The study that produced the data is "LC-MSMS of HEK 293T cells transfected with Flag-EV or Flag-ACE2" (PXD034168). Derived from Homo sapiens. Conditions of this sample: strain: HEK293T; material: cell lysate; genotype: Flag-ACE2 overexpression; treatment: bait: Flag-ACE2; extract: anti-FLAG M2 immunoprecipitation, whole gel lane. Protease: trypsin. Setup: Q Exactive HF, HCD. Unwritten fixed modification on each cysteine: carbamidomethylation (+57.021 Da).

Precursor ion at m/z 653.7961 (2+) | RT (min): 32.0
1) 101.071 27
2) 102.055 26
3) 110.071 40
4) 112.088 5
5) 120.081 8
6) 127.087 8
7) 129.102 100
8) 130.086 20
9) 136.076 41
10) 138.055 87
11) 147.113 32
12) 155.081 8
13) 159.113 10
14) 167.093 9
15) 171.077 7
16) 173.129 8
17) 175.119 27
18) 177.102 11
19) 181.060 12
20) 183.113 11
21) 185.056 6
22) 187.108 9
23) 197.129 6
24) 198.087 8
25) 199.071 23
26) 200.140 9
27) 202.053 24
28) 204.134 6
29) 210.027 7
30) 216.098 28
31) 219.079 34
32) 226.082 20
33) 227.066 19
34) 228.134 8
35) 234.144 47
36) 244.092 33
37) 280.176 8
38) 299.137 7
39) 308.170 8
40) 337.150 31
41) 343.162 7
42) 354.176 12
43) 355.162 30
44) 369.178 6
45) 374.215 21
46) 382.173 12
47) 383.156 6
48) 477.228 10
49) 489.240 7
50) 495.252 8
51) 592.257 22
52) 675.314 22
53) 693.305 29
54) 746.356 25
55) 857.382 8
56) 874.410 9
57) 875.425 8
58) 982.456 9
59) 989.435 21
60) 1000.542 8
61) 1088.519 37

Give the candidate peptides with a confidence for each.
1. AM[Oxidation]VDQAWDAQR: 0.99

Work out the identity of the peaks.
1088.52 (y9), 219.08 (b2), 175.12 (y1), 101.07 (imm Q), 746.36 (y6), 675.31 (y5), 374.22 (y3), 989.44 (y8), 874.41 (y7), 857.38 (y7-NH3), 155.08 (b2-CH4SO), 489.24 (y4), 369.18 (b4-CH4SO), 112.09 (imm R-NH3)